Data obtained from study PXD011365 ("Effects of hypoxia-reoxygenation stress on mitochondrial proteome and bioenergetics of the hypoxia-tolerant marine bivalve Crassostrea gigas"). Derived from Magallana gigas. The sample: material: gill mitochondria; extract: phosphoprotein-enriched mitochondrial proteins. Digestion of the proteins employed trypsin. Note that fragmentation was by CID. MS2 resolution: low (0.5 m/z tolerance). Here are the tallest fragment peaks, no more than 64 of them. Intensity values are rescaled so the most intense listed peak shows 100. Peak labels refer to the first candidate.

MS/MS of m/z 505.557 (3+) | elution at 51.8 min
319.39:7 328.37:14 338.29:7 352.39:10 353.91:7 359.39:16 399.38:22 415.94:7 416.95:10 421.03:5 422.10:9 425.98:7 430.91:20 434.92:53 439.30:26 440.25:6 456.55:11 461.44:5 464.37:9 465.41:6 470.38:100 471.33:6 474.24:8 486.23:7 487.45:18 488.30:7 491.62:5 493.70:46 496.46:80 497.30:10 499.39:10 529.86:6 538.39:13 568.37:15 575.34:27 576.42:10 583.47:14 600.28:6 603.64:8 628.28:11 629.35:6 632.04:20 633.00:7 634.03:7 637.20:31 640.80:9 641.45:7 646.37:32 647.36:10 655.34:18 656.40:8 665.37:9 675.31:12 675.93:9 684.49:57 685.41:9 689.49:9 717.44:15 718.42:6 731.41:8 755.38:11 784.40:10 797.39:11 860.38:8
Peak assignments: y_2 = 338.29 | y_3 = 439.30 | y_4 = 568.37 | y_5 = 655.34 | y_5^2+ = 328.37 | y_6 = 784.40 | y_10^2+ = 640.80 | y_11^2+ = 684.49 | b_5 = 600.28 | b_6 = 731.41 | b_7 = 860.38 | b_7^2+ = 430.91 | b_8^2+ = 474.24 | y_3 isotope = 440.25 | y_5 isotope = 656.40
Peptide: FSEHVMESETYR
Chance of being right: 0.99
Theoretical neutral mass: 1513.6507 Da
Share of listed intensity explained: 22%
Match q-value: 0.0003
Species: Magallana gigas
Residues whose order the peaks leave open: E3-V5, Y11-R12